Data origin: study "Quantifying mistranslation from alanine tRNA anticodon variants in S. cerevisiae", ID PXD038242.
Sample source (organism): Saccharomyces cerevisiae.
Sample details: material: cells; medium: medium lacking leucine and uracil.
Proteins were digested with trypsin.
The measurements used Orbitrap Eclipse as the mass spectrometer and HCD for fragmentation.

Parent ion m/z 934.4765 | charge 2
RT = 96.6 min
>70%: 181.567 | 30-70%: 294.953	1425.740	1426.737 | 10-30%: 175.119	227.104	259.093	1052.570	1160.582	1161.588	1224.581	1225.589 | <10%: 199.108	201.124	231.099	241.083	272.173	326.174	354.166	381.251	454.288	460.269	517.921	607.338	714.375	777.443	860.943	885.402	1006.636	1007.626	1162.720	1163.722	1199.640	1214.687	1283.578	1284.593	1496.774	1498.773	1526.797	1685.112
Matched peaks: 175.119: y(1) +R; 460.269: y(3) +WV; 607.338: y(4) +F; 777.443: y(5) +K[Acetyl]; 1052.570: y(7) +FQ; 1199.640: y(8) +F; 1425.740: y(10) +PE; 1496.774: y(11) +A; 259.093: b(2) +EE; 860.943: y(13)-H2O 2+; 241.083: b(2)-H2O; 354.166: b(3)-H2O; 231.099: a(2); 1426.737: y(10) isotope
Candidate: EEIAPEFFQK[Acetyl]FWVR (confidence 99%)
Modified residues: acetylation on K10; Formula: C91H126N20O23; Calculated mass: 1866.9305 Da; Bond coverage: 9 of 13; From protein: U2 snRNP component HSH155 (HSH155, P49955); Observed mass: 1866.938 Da; Order taken from the database: P5-E6, F8-Q9, W12-V13